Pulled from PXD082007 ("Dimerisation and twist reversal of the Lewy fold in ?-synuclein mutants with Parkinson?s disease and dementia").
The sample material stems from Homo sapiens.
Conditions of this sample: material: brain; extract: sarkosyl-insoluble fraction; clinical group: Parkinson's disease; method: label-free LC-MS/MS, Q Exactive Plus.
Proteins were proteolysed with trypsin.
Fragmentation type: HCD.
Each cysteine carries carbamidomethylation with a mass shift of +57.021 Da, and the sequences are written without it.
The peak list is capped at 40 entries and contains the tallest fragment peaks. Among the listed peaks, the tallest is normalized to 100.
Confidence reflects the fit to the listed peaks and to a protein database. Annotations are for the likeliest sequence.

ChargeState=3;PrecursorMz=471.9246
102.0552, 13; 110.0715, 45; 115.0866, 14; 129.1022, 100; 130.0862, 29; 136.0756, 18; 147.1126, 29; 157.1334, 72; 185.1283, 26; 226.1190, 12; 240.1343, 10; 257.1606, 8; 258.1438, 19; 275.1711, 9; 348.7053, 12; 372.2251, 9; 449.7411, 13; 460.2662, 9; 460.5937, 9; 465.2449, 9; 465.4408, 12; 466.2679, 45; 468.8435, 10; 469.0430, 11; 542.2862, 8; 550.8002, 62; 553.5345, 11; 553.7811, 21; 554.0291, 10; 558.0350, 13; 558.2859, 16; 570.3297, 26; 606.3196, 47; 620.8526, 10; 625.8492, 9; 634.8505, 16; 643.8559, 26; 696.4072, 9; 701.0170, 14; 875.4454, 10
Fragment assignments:
y1 +K	147.1126
y2 +Q	275.1711
y7	875.4454
y9^2 +PK	550.8002
b2 +AL	185.1283
y1-18	129.1022
y1-17	130.0862
y2-18	257.1606
y2-17	258.1438
y9-17^2	542.2862
y10-18^2	606.3196
a2	157.1334
int(KDK)	372.2251
immonium E	102.0552
Candidate sequences:
- ALEPKDKDLEQK: 0.90
Modifications: none
Precursor mass error: +0.6 ppm
Explained intensity: 52%
Cleavages seen: 5 of 11
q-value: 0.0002
Source protein: Microtubule-associated protein 1A (MAP1A, P78559)
Position in protein: 1470-1481
Measured neutral mass: 1412.752 Da
Order not fixed by the main ion series: A1-L2, P4-K5, D6-E10